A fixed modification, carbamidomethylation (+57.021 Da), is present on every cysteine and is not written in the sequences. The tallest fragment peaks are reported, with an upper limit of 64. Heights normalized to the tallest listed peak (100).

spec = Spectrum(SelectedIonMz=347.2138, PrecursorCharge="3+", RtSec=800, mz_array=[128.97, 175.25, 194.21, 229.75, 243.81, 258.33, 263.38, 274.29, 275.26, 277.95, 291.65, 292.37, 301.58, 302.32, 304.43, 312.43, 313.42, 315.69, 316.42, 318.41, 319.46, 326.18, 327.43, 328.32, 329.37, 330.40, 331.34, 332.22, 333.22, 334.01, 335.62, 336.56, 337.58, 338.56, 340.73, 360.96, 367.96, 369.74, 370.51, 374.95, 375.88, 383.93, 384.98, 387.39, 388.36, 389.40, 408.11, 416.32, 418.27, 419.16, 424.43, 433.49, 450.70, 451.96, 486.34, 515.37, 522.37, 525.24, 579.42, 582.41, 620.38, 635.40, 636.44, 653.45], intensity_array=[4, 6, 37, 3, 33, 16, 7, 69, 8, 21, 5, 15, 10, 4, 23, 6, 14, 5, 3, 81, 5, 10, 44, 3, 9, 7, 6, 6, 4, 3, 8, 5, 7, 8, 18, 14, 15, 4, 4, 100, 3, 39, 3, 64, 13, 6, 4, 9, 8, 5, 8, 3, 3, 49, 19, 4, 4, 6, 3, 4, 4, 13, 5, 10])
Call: KPAIDGALVR (firm, 98%)
Mods: none
Formula: C46H82N14O13
Calculated mass: 1038.6186 Da
Precursor error: +1.0 ppm
Share of listed intensity explained: 55%
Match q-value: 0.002
Neutral mass: 1038.620 Da
Residues whose order the peaks leave open: K1-D5
Fragment assignments:
y1: 175.25
y3^2: 194.21
y5^2: 258.33
y2: 274.29
b7-H2O^2: 318.41
b7^2: 327.43
b8-H2O^2: 374.95
b8^2: 383.93
y3: 387.39
y3 iso1: 388.36
b9-H2O^2: 424.43
y5: 515.37
b5: 525.24
b6: 582.41
b7-H2O: 635.40
b7-H2O iso1: 636.44
b7: 653.45

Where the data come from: Biological source: Leishmania infantum. Sample conditions: material: promastigote cells; genotype: 3xmyc-mCherry::SKP1 tagged; treatment: anti-myc pull-down, bait SKP1; extract: anti-myc immunoprecipitate, on-bead tryptic digest. The sample was digested using trypsin. Fragmentation was carried out by CID, with LTQ Orbitrap Velos as the instrument. The fragment scans are low resolution (about ±0.5 m/z).